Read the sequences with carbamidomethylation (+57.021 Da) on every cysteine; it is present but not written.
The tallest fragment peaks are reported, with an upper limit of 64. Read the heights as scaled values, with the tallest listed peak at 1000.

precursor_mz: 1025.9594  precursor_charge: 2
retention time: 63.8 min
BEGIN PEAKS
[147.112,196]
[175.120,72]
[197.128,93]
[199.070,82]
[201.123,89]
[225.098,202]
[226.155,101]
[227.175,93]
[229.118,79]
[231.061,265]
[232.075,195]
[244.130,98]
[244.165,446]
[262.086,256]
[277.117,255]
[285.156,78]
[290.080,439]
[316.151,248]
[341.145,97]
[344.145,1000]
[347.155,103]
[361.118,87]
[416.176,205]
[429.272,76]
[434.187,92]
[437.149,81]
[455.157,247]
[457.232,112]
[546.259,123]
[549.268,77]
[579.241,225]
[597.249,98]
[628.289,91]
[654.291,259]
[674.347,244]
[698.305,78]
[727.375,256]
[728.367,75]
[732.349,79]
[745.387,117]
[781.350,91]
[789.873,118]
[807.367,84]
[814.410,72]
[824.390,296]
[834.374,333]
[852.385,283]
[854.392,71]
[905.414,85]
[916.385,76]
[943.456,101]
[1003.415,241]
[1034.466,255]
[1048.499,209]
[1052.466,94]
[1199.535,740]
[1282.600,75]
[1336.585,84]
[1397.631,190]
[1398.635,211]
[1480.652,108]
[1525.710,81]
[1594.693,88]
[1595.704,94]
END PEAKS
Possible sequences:
#1 DDILNGSHPVSFDKACEF, 0.99
Modified residues: only the fixed ones; Theoretical neutral mass: 2049.9102 Da; Backbone bonds with an ion: 13 of 17; From protein: Talin-1 (TLN1, Q9Y490); Position in protein: 221-238; Order not shown by the fragments: P9-V10, C16-F18
Explained peaks:
197.13,PV internal
201.12,DI-CO internal
225.10,SH internal
227.18,IL internal
229.12,DI internal
231.06,b2
232.08,AC internal
244.13,DK internal
262.09,CE-CO internal
277.12,y2-H2O
285.16,LNG internal
290.08,CE internal
316.15,a3
344.15,b3
361.12,ACE internal
437.15,y3-H2O
455.16,y3
457.23,b4
546.26,PVSFD internal
628.29,b6
654.29,y5
674.35,PVSFDK internal
698.31,b7-NH3
789.87,b15-H2O^2+
824.39,a8
834.37,b8-H2O
852.39,b8
854.39,y15^2+
916.39,y7
1003.42,y8
1048.50,b10
1199.54,y10
1282.60,b12
1336.59,y11
1397.63,b13
1398.64,b13 iso1
1480.65,y13
1525.71,b14
1594.69,y14
1595.70,y14 iso1

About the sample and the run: Sample origin: Homo sapiens. Recorded for this sample: clinical group: rheumatoid arthritis; material: CD8+ T cells; method: LC-MS/MS Q Exactive. Fragmented by HCD.